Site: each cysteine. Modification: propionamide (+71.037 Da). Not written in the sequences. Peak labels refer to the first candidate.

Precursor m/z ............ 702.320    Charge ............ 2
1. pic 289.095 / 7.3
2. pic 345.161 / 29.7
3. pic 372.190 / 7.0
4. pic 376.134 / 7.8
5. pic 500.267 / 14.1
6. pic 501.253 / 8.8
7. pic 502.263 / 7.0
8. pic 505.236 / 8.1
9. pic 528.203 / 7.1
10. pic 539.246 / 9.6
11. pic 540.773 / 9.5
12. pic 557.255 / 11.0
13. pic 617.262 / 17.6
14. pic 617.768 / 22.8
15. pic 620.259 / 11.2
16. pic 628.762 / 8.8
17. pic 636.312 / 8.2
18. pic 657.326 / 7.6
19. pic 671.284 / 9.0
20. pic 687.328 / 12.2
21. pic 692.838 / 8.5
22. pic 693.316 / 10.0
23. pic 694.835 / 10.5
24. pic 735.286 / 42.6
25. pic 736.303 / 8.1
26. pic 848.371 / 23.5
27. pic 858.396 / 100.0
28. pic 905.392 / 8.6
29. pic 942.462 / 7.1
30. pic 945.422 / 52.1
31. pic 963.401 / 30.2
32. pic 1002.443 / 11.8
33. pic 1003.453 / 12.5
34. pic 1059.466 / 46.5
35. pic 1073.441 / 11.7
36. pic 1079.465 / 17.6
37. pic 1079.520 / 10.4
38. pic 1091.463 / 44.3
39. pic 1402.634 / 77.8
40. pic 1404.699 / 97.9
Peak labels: 500.267 y4, 858.396 y7 +PCS, 945.422 y8 +S, 1002.443 y9 +G, 1059.466 y10 +G, 617.262 y11++ +C, 345.161 b3 +LGC, 693.316 precursor-H2O++, 289.095 int(GCG), 617.768 y11++ 13C, 1003.453 y9 13C
Possible sequences: {"LGCGGSPCSPMPR": 0.99}
Modifications: only the fixed ones
Calculated mass: 1402.6156 Da
Backbone bonds with an ion: 6 of 12
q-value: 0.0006
Precursor neutral mass: 1402.625 Da

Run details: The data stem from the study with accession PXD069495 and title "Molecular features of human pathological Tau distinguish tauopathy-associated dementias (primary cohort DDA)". Sample origin: Homo sapiens. Conditions of this sample: material: cerebral cortex; clinical group: chronic traumatic encephalopathy; extract: sarkosyl-insoluble fraction. enzyme=trypsin. Mass spectrometer used: timsTOF Pro.